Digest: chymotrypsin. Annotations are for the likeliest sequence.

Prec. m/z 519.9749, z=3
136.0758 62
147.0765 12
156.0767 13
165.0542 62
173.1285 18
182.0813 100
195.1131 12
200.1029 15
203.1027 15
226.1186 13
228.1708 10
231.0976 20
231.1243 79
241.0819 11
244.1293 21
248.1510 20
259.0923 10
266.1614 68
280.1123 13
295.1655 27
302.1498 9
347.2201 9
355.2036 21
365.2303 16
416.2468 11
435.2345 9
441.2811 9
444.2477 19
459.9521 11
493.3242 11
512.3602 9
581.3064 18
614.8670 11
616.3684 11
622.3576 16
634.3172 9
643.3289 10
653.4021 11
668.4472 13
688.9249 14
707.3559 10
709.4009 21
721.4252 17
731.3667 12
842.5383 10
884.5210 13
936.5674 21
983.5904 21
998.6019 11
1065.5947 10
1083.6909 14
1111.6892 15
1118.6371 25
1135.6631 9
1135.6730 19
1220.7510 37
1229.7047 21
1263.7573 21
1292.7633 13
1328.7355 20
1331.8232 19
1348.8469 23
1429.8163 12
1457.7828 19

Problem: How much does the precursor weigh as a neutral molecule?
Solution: 1556.903 Da; that is (m/z − 1.00728) times 3.

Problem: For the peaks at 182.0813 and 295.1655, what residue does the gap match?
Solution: The residue matching the gap of 113.0842 is leucine or isoleucine (L/I), residue mass 113.0841.

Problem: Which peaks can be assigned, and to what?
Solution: 182.0813 [y1], 295.1655 [y2], 622.3576 [y5], 721.4252 [y6], 1065.5947 [y9], 1292.7633 [y11], 1429.8163 [y12], 266.1614 [b2], 493.3242 [b4], 709.4009 [b6], 355.2036 [b6++], 936.5674 [b8], 1263.7573 [b11], 688.9249 [b12++], 248.1510 [b2-H2O], 365.2303 [HKV internal], 441.2811 [KAQL internal], 444.2477 [KVTD internal], 136.0758 [imm. Y]

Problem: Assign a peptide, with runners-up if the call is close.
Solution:
  KHKVTDKVKAQLY (confidence 0.98)

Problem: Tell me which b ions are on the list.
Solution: b2, b4, b6, b8, b11 and b12.

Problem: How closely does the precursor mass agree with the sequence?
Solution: Computed m/z 519.9752, giving -0.6 ppm error.

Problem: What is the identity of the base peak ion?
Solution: m/z 182.0813: y1, the last residue (Y), charge 1+.